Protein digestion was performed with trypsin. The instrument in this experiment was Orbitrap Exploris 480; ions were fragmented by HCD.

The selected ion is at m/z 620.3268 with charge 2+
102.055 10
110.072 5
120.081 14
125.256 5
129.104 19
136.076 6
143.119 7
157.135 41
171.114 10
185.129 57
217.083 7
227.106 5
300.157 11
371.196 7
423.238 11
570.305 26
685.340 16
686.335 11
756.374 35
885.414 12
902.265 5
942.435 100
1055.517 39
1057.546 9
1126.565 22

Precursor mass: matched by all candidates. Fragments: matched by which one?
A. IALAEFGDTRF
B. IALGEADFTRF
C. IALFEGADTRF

B, i.e. IALGEADFTRF.

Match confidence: almost certain, 99%
Fragment annotation: y8 942.435, b2 185.129, a2 157.135, y9 1055.517, y6 756.374, y4 570.305, y10 1126.565, y5 685.340, imm F 120.081, y7 885.414, int. LGE 300.157, y3 423.238, imm E 102.055, int. LG 171.114, b10-NH3 1057.546, int. LG-CO 143.119, int. ALGE 371.196